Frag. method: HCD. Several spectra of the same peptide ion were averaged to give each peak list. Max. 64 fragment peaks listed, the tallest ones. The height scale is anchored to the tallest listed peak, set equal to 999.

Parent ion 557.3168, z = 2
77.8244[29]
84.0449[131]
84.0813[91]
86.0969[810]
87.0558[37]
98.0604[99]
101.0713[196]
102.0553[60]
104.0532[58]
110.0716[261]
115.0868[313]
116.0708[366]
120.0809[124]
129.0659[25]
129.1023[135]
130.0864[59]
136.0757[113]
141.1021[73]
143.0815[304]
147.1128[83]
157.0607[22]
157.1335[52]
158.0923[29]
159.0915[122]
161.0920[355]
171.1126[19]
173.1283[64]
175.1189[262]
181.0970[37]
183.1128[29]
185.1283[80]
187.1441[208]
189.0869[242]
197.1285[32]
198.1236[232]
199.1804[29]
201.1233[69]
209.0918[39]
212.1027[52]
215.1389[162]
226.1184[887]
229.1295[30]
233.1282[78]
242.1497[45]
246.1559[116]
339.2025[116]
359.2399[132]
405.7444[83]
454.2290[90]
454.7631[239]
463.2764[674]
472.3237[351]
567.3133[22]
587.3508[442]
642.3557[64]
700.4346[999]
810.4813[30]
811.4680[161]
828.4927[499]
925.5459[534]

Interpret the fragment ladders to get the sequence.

The precursor appears at m/z 557.3168 with charge 2+; its neutral mass is 1112.619 Da.

y-ion ladder, read starting at the C-terminus, from H2O plus a proton (19.018):
y1 175.1189: +156.1011 = R
y2 246.1559: +71.0370 = A
y3 359.2399: +113.0840 = L/I
y4 472.3237: +113.0838 = L/I
y5 587.3508: +115.0271 = D
y6 700.4346: +113.0838 = L/I
y7 828.4927: +128.0581 = Q
y8 925.5459: +97.0532 = P
The last y ion falls 188.08 short of MH+, which corresponds to maybe G + M, or S + T; order not shown

So far the sequence reads (188.08 Da)PQLDLLAR, with masses in place of the unread parts. I and L are not distinguished.

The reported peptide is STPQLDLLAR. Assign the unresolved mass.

188.08 = ST (calculated 188.080)
Total: 1112.619 Da calculated, 1112.619 Da from the precursor.

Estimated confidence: 99%
Fragment annotation:
m/z 175.1189: y1
m/z 246.1559: y2
m/z 359.2399: y3
m/z 472.3237: y4
m/z 587.3508: y5
m/z 700.4346: y6
m/z 828.4927: y7
m/z 925.5459: y8
m/z 463.2764: y8++
m/z 189.0869: b2
m/z 158.0923: y1-NH3
m/z 229.1295: y2-NH3
m/z 810.4813: y7-H2O
m/z 811.4680: y7-NH3
m/z 405.7444: y7-H2O++
m/z 454.7631: y8-NH3++
m/z 161.0920: a2
m/z 157.1335: internal LA-CO
m/z 185.1283: internal LA
m/z 198.1236: internal PQ-CO
m/z 226.1184: internal PQ
m/z 242.1497: internal QL
m/z 339.2025: internal PQL
m/z 454.2290: internal PQLD
m/z 567.3133: internal PQLDL
m/z 84.0449: imm(Q-NH3)
m/z 86.0969: imm(L/I)
m/z 101.0713: imm(Q)